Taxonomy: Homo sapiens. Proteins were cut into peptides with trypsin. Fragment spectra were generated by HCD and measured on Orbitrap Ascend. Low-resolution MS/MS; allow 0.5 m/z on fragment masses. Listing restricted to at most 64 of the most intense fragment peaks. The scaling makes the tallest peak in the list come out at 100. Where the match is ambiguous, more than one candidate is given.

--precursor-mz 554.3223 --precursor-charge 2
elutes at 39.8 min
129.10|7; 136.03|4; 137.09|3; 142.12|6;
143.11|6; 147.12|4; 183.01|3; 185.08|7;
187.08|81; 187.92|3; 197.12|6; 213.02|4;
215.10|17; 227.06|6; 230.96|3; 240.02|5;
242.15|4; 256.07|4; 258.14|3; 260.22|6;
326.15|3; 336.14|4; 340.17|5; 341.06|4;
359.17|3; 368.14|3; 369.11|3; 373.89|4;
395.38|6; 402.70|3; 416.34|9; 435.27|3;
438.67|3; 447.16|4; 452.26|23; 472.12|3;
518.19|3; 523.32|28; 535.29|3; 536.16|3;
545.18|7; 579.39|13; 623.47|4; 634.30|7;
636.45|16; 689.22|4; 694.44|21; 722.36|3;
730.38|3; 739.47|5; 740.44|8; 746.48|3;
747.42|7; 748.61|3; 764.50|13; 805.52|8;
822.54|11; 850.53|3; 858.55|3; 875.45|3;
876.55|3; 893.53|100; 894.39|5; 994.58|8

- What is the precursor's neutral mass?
  The m/z less the proton mass (1.00728), all multiplied by 2, is 1106.630 Da.

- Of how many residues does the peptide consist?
  It has 10 residues.

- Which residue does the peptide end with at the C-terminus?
  Residue: arginine (R).

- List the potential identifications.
  LTEQLAGPLR(+10.01) [99%]

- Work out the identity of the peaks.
  185.08 -> y1, 187.08 -> a2, 197.12 -> b2-H2O, 215.10 -> b2, 326.15 -> b3-H2O, 395.38 -> y3, 435.27 -> y4-NH3, 452.26 -> y4, 523.32 -> y5, 636.45 -> y6, 746.48 -> y7-H2O, 747.42 -> y7-NH3, 748.61 -> y7-NH3 isotope, 764.50 -> y7, 875.45 -> y8-H2O, 876.55 -> y8-NH3, 893.53 -> y8, 894.39 -> y8 isotope, 994.58 -> y9

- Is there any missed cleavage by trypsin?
  No site was missed.

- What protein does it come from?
  Exosome RNA helicase MTR4 (MTREX, P42285), residues 924 to 933.